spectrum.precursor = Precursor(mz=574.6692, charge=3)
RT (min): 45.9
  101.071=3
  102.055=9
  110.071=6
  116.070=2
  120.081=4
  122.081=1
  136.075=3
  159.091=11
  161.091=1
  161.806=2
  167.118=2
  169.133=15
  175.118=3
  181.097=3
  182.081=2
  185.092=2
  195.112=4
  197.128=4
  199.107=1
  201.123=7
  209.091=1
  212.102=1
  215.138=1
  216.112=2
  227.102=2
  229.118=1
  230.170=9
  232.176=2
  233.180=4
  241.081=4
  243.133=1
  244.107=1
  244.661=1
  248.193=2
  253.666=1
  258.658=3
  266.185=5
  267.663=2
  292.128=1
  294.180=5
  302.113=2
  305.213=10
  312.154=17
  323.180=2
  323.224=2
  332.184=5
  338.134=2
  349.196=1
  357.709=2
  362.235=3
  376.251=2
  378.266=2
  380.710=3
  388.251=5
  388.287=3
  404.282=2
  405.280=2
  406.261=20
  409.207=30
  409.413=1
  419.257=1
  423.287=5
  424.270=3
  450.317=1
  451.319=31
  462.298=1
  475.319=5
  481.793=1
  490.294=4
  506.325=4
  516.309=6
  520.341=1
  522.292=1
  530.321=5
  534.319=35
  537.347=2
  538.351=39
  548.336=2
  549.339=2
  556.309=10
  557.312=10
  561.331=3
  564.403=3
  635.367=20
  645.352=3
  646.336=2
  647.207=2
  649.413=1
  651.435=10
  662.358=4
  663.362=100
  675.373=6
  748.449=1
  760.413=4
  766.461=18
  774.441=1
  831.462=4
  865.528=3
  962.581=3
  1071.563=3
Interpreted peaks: y1 451.319; y2 538.351; y3 651.435; y4 766.461; y5 865.528; y6 962.581; y6++ 481.793; y7++ 530.321; b1 406.261; b2 534.319; b3 663.362; b4 760.413; b7 1071.563; y2-H2O 520.341; y4-H2O 748.449; b2-H2O 516.309; b3-H2O 645.352; b3-NH3 646.336; a1 378.266; a2 506.325; a3 635.367; internal PP-CO 167.118; internal PV-CO 169.133; internal PP 195.112; internal PV 197.128; internal EP-CO 199.107; internal LS 201.123; internal EP-H2O 209.091; internal EP 227.102; internal DL 229.118; internal PPV 294.180; internal PVD 312.154; internal PPVD 409.207; internal PPVDL 522.292; Q immonium 101.071; E immonium 102.055; tag ion 305.213
Proposed peptides:
- (tmtpro)-TQEPPVDLSK(tmtpro) | 99%
Theoretical neutral mass: 1720.9856 Da
Mass error: +0.1 ppm
Matched intensity: 69%
Bonds covered: 9 of 9
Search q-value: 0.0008
Protein: Myosin light chain 6B (MYL6B, P14649)
Order not fixed by the main ion series: none

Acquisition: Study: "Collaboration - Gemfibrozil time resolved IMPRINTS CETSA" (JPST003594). The sample was obtained from Homo sapiens. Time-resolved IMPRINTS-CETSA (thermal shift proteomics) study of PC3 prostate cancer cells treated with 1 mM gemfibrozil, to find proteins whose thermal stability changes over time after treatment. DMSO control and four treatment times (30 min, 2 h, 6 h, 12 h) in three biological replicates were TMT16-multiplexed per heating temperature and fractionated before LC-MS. Protease: trypsin. The instrument was Q Exactive, and the fragmentation method was HCD.